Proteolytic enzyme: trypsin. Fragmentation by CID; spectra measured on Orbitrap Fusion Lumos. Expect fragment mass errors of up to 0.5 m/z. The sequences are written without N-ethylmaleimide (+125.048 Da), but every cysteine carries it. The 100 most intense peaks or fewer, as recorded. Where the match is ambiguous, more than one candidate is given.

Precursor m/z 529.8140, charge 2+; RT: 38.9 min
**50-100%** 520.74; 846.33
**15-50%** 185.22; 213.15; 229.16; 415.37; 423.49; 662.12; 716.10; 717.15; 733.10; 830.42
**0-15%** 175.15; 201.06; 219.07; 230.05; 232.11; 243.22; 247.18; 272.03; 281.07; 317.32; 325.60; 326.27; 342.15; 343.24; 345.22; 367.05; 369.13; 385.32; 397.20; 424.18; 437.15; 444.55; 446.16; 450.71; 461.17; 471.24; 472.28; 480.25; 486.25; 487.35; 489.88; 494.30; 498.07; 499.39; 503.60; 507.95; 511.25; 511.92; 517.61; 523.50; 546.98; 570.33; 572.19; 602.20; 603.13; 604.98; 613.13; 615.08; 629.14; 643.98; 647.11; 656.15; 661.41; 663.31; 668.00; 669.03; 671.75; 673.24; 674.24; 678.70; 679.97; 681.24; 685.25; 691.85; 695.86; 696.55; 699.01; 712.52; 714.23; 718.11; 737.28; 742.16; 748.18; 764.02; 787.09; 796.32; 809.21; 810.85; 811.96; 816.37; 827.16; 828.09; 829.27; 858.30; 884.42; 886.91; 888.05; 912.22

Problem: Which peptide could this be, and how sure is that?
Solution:
1. VIIADTTIGR (confidence 0.99)

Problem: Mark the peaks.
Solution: y8 = 846.33, parent-H2O^2 = 520.74, y7 = 733.10, b2 = 213.15, y6 = 662.12, a2 = 185.22, y8^2 = 423.49, b4 = 397.20, b3 = 326.27, y4 = 446.16, y2 = 232.11, b6 = 613.13, y3 = 345.22, b9 = 884.42, b7 = 714.23, a4 = 369.13, y6 iso1 = 663.31

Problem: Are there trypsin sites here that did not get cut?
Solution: None were missed.

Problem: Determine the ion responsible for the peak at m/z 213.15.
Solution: m/z 213.15: b2, the first 2 residues (VI), charge 1+.

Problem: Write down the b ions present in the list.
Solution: b2, b3, b4, b6, b7 and b9.